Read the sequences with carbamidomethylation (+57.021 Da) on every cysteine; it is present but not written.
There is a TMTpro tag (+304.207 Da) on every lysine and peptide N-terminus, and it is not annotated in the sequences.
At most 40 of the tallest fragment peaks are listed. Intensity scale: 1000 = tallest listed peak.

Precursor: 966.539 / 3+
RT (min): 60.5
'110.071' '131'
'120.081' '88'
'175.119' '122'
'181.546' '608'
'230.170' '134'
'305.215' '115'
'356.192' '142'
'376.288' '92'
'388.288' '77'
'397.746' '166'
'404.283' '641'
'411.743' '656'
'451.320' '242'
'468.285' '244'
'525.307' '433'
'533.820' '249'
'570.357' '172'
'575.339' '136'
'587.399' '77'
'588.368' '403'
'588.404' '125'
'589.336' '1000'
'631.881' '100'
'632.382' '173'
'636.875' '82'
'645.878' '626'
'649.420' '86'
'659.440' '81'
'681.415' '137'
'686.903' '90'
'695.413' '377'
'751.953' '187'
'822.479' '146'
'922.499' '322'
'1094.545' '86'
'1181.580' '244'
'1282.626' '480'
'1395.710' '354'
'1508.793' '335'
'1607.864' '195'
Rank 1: VPSPHLNQLVILTSGDTLYGLAER
Confidence: 99%
Formula: C124[13C]7H214N32[15N]2O39
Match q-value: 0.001
Source protein: Syndetin (Vps50, Q8CI71)
Location: 706-729
Stretches of unproven order: P2-S3, P4-H5, G15-D16, T17-E23
Fragment ions: y1 at 175.119 | y8 at 922.499 | y10 at 1094.545 | y11 at 1181.580 | y12 at 1282.626 | y13 at 1395.710 | y14 at 1508.793 | y15 at 1607.864 | b1 at 404.283 | b3 at 588.368 | b5 at 822.479 | b5 2+ at 411.743 | b6 2+ at 468.285 | b7 2+ at 525.307 | b8 2+ at 589.336 | b9 2+ at 645.878 | b10 2+ at 695.413 | b11 2+ at 751.953 | b3-H2O at 570.357 | b9-H2O 2+ at 636.875 | b10-NH3 2+ at 686.903 | a1 at 376.288 | internal LNQ at 356.192 | imm. H at 110.071 | tag ion at 305.215

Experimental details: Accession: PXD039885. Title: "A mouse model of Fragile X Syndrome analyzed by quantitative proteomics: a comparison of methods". The biological material was derived from Mus musculus. Proteins were proteolysed with trypsin. Precursors were fragmented using HCD; instrument: Orbitrap Eclipse.